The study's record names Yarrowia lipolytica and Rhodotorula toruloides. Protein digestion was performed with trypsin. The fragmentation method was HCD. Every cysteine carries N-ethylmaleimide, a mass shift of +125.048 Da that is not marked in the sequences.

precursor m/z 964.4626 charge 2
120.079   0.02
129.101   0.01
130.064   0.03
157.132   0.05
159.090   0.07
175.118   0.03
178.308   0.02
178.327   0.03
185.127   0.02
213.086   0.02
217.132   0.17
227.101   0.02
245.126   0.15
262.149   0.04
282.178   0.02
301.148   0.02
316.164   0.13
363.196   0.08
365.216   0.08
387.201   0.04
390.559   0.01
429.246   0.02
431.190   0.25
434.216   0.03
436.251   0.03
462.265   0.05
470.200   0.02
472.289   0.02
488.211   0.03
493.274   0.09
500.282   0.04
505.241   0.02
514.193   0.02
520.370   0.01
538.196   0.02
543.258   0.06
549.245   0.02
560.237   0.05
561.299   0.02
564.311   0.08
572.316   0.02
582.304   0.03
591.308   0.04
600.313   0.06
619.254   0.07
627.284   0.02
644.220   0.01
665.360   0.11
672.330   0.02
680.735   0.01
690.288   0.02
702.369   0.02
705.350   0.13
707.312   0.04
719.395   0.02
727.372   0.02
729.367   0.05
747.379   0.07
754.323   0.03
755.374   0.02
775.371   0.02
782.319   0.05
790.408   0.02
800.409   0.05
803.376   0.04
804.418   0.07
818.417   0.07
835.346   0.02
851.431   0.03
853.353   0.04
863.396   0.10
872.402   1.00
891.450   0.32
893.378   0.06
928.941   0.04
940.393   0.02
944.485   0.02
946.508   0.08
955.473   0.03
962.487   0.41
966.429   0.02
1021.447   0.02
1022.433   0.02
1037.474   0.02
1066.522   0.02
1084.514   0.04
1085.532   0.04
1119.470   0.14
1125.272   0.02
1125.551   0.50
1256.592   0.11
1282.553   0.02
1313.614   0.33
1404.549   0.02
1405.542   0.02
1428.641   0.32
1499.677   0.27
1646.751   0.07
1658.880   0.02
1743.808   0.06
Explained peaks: y(1) 175.118; y(2) 262.149; y(3) 363.196; y(4) 462.265; y(5) 591.308; y(6) 705.350; y(7) 804.418; y(8) 891.450; y(9) 962.487; y(10) 1125.551; y(11) 1256.592; y(12) 1313.614; y(13) 1428.641; y(14) 1499.677; y(15) 1646.751; y(16) 1743.808; y(16)(2+) 872.402; y(17)(2+) 928.941; b(2) 185.127; b(3) 282.178; b(4) 429.246; b(5) 500.282; b(7) 672.330; b(8) 803.376; b(9) 966.429; b(10) 1037.474; y(2)-17 245.126; y(9)-18 944.485; y(16)-18(2+) 863.396; a(2) 157.132; a(5) 472.289; int(SVN) 301.148; int(PFA) 316.164; int(PFAD) 431.190; int(PFADG) 488.211; int(PFADGM) 619.254; imm. F 120.079
Proposed sequence: ALPFADGMYASVNEVTSR
Certainty: 0.99
Chemical formula: C84H130N22O28S
Mass error: -2.0 ppm
Share of listed intensity explained: 67%
Bonds covered: 17 of 17
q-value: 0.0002
Order not fixed by the main ion series: none